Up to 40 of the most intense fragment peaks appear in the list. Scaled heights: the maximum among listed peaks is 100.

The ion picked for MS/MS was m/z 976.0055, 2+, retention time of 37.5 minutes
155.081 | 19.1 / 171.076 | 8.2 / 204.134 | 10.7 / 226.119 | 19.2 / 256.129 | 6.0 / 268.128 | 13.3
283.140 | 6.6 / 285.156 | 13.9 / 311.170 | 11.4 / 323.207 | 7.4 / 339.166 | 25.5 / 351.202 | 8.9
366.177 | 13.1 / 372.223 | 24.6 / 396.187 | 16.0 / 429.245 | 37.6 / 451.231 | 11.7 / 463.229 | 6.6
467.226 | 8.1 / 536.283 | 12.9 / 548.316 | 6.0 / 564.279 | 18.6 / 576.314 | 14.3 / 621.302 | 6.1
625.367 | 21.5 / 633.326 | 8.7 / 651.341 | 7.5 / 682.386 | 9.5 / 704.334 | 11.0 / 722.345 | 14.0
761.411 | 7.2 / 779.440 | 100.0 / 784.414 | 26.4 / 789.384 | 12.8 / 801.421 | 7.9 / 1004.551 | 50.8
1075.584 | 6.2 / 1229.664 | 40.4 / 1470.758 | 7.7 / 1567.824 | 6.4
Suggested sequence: TGPSGPPGAPGAPGAPGPVGPAGK 90%
Calculated monoisotopic mass: 1949.9959 Da
Mass error: +0.3 ppm
Intensity explained: 65%
Neutral mass: 1949.996 Da
Order taken from the database: T1-P3, S4-A9, P10-G11, P13-A15, P18-V19, P21-A22, G23-K24
Marked peaks: [(155.081, "int. GP"), (204.134, "y2"), (226.119, "int. PGA"), (256.129, "b3"), (283.140, "int. GAPG"), (311.170, "int. GPVG"), (339.166, "int. PSGP"), (351.202, "int. PGPV"), (372.223, "y4"), (429.245, "y5"), (451.231, "int. PGAPGA"), (625.367, "y7"), (682.386, "y8"), (704.334, "b9-H2O"), (722.345, "b9"), (779.440, "y9"), (1004.551, "y12"), (1075.584, "y13"), (1229.664, "y15")]

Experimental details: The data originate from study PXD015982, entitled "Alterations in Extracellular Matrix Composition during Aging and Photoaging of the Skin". Conditions of this sample: organism: Homo sapiens; material: skin, forearm (sun-exposed); extract: insoluble ECM fraction (CNBr digest). Enzyme: trypsin. Spectra from LTQ Orbitrap Velos, fragmentation method HCD.